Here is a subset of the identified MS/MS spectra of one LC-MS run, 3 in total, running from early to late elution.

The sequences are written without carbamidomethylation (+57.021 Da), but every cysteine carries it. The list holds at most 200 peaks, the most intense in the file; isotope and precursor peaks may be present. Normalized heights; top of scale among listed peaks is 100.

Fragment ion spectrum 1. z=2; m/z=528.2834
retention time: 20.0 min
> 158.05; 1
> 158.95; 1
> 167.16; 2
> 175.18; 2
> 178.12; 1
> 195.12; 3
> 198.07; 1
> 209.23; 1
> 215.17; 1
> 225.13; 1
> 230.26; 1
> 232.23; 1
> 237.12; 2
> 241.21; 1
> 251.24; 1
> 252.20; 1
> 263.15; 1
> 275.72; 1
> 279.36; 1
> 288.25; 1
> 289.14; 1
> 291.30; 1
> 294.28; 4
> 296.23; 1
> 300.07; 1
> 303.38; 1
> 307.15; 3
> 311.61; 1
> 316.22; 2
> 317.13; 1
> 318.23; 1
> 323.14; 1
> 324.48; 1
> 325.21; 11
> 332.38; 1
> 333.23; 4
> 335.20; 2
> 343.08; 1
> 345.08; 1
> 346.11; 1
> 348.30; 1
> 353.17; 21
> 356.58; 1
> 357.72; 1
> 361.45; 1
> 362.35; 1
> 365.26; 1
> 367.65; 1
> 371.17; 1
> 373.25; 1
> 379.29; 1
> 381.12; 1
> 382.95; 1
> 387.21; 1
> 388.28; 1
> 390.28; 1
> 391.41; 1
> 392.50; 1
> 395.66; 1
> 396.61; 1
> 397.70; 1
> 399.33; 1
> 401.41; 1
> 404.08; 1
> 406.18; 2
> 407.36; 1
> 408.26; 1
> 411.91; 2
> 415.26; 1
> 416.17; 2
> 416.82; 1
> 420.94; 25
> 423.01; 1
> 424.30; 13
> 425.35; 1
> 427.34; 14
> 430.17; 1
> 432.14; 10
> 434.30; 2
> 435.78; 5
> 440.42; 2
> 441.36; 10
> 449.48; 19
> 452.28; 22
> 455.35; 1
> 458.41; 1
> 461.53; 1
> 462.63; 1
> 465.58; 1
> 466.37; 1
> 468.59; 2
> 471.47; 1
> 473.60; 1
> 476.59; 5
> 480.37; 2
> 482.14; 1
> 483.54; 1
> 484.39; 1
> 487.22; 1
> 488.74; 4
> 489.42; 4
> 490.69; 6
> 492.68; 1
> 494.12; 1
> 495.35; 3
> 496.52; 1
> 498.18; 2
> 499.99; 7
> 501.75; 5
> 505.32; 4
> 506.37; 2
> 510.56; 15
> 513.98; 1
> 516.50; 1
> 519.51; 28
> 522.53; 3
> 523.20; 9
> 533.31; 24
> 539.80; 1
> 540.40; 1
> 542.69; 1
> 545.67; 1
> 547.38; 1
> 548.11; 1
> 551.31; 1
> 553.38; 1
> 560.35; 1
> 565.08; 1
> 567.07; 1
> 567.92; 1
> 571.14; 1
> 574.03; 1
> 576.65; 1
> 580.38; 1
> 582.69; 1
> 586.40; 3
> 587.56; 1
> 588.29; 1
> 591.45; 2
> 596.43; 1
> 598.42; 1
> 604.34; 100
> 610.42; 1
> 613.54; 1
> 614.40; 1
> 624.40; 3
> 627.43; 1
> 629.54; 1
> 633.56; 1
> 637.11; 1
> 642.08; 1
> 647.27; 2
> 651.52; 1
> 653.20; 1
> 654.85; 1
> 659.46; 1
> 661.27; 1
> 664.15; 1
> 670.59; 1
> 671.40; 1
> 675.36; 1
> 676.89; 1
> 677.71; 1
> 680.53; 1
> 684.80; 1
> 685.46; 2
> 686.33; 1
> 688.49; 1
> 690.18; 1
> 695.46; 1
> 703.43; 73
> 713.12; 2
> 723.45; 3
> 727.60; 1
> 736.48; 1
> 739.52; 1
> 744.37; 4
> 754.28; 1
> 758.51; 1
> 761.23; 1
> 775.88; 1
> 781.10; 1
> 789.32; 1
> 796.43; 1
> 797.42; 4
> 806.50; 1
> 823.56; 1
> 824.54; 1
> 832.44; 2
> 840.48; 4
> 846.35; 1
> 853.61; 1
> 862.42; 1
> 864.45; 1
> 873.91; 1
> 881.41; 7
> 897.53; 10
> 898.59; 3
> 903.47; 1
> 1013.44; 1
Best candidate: GTGHVATVTGR - 99%
Mods: none
Assigned peaks: 333.23 y3+; 432.14 y4+; 533.31 y5+; 604.34 y6+; 703.43 y7+; 840.48 y8+; 420.94 y8++; 897.53 y9+; 449.48 y9++; 499.99 y10++; 353.17 b4+; 452.28 b5+; 523.20 b6+; 624.40 b7+; 723.45 b8+; 881.41 b10+; 441.36 b10++; 586.40 y6-H2O+; 434.30 b5-H2O+; 505.32 b6-H2O+; 325.21 a4+; 424.30 a5+; 495.35 a6+; 519.51 precursor-H2O++; 587.56 y6-H2O+ isotope; 898.59 y9+ isotope

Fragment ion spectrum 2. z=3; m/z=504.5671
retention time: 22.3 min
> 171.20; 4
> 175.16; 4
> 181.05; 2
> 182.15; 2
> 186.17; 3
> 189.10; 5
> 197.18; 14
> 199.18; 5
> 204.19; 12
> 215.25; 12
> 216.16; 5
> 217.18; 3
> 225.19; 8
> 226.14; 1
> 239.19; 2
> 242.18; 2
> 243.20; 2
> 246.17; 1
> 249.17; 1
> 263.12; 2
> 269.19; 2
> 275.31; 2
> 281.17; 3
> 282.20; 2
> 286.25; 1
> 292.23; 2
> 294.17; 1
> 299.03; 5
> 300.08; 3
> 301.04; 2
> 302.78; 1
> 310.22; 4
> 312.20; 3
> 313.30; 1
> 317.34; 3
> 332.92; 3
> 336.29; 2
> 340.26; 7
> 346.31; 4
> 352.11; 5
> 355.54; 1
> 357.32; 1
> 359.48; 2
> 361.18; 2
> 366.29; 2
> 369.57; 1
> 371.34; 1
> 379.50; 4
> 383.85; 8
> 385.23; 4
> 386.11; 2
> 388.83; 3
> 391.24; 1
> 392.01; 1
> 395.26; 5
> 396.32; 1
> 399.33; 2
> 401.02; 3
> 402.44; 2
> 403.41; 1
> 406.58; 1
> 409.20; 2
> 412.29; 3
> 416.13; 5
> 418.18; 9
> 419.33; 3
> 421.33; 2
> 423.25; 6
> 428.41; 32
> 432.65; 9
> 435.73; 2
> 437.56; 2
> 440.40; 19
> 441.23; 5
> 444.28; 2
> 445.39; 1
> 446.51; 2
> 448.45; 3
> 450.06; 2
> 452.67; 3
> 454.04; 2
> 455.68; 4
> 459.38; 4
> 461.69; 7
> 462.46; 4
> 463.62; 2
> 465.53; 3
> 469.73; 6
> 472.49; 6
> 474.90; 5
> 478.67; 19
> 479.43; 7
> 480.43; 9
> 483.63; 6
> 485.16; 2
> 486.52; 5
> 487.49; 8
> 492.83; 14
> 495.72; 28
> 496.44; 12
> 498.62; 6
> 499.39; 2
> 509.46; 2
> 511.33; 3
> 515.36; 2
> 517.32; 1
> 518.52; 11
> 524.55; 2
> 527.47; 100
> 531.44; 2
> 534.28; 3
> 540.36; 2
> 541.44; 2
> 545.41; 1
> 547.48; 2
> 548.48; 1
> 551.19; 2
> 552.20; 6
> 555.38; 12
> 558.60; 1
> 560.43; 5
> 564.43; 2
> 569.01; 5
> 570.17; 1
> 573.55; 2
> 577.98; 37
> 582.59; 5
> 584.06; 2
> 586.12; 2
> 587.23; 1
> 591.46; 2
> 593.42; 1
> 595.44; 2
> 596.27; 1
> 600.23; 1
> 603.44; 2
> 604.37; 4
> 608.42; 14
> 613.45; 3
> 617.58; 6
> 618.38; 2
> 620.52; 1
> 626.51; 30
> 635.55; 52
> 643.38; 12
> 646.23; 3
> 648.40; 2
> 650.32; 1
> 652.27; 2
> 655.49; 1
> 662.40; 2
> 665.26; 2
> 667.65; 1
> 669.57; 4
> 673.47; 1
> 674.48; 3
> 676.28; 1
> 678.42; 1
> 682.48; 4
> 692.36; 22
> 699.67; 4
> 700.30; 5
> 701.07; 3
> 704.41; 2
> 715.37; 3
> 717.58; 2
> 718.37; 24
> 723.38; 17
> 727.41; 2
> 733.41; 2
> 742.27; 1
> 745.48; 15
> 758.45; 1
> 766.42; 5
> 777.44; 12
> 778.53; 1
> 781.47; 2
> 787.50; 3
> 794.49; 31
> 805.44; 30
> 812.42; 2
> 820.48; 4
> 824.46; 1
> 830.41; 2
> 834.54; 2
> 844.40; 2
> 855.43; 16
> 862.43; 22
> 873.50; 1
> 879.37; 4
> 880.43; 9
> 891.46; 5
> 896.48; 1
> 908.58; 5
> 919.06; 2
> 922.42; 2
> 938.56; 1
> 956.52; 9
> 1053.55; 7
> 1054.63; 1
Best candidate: ELDTPTHYDQHR - 99%
Mods: none
Assigned peaks: 175.16 y1+; 312.20 y2+; 440.40 y3+; 555.38 y4+; 718.37 y5+; 855.43 y6+; 428.41 y6++; 956.52 y7+; 478.67 y7++; 1053.55 y8+; 527.47 y8++; 577.98 y9++; 635.55 y10++; 243.20 b2+; 459.38 b4+; 794.49 b7+; 518.52 y8-H2O++; 626.51 y10-H2O++; 215.25 a2+; 1054.63 y8+ isotope

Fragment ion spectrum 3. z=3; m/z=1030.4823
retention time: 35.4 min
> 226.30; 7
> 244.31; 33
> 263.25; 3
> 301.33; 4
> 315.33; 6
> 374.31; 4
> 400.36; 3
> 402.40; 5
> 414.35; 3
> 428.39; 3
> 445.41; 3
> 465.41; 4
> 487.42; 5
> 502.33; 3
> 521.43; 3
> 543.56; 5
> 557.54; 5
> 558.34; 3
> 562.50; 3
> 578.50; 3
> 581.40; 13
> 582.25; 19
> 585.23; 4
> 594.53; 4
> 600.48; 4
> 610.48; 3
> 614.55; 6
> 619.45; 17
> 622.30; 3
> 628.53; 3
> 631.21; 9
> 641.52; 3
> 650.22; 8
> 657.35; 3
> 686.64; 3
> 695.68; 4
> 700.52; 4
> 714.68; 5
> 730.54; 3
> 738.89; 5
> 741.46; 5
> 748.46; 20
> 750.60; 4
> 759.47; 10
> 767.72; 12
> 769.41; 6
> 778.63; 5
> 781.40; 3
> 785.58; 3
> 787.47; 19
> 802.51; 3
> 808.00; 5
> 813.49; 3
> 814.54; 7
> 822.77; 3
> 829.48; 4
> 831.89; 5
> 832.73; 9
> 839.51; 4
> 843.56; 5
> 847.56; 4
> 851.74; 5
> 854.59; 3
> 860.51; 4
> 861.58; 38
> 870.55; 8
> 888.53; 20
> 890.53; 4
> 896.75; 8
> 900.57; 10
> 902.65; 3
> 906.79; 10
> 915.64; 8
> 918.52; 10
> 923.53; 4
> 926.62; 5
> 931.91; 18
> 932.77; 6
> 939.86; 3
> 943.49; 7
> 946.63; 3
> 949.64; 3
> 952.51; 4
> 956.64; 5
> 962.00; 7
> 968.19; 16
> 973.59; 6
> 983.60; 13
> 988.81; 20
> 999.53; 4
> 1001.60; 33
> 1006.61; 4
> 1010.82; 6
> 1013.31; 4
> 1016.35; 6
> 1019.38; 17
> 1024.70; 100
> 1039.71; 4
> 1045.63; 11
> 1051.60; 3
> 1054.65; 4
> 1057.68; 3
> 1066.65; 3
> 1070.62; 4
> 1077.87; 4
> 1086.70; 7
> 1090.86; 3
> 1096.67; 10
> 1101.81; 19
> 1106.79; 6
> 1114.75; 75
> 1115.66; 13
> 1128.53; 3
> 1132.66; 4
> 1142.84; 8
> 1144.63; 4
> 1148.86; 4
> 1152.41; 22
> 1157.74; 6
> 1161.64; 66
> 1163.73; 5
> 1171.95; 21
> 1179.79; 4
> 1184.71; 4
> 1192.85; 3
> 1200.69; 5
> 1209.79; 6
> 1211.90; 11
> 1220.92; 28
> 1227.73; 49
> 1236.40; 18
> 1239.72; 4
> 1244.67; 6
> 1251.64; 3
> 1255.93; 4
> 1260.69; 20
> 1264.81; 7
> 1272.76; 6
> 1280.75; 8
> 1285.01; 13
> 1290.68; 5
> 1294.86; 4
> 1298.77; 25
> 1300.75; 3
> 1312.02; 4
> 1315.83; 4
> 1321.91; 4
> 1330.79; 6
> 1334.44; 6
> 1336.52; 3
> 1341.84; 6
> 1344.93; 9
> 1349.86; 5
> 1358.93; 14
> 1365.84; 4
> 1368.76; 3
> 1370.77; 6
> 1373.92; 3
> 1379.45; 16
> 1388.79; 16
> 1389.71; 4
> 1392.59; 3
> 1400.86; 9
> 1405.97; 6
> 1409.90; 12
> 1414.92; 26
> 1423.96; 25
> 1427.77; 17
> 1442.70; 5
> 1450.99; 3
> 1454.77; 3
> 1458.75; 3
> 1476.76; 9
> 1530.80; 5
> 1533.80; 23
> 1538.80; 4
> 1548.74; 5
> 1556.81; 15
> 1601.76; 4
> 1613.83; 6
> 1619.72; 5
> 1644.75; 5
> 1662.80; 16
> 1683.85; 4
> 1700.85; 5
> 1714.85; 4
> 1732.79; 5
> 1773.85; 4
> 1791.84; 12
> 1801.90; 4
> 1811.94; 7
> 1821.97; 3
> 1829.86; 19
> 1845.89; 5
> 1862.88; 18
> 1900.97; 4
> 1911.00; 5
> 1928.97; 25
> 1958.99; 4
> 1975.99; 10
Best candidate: GMGQFEHTLIIAEEGSEVHYIEGCSAPK - 99%
Mods: only the fixed ones
Assigned peaks: 244.31 y2+; 315.33 y3+; 402.40 y4+; 619.45 y6+; 748.46 y7+; 861.58 y8+; 1161.64 y10+; 581.40 y10++; 1260.69 y11+; 631.21 y11++; 1476.76 y13+; 1533.80 y14+; 767.72 y14++; 1662.80 y15+; 1791.84 y16+; 896.75 y16++; 1862.88 y17+; 931.91 y17++; 1975.99 y18+; 988.81 y18++; 1101.81 y20++; 1152.41 y21++; 1220.92 y22++; 1358.93 y24++; 968.19 y26+++; 374.31 b4+; 521.43 b5+; 787.47 b7+; 888.53 b8+; 1001.60 b9+; 1114.75 b10+; 1227.73 b11+; 1298.77 b12+; 1427.77 b13+; 1556.81 b14+; 1613.83 b15+; 1700.85 b16+; 1829.86 b17+; 1928.97 b18+; 1171.95 b21++; 1236.40 b22++; 1344.93 b24++; 1423.96 b26++; 226.30 y2-H2O+; 1006.61 y9-H2O+; 1144.63 y10-NH3+; 1458.75 y13-H2O+; 1211.90 y22-H2O++; 769.41 b7-H2O+; 870.55 b8-H2O+; 983.60 b9-H2O+; 1096.67 b10-H2O+; 1280.75 b12-H2O+; 1409.90 b13-H2O+; 1379.45 b25-H2O++; 1414.92 b26-H2O++; 759.47 a7+; 1115.66 b10+ isotope

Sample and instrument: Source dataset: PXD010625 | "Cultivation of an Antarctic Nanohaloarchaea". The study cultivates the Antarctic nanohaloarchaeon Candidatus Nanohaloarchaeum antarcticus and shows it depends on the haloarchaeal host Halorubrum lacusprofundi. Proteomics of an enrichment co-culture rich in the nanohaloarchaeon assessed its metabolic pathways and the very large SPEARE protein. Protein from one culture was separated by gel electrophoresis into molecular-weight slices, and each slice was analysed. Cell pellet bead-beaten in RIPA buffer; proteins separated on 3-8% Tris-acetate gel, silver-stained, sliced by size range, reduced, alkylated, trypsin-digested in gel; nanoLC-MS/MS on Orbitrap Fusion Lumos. Recorded for this sample: run type: fraction series; organism: Candidatus Nanohaloarchaeum antarcticus with Halorubrum lacusprofundi (enrichment co-culture); material: cells (whole cell protein extract); extract: SDS-PAGE gel slice, in-gel trypsin digest; fraction: gel slice 52-95 kDa. The enzyme used for digestion was trypsin. Analysis was carried out on Orbitrap Fusion Lumos. Expect fragment mass errors of up to 0.5 m/z.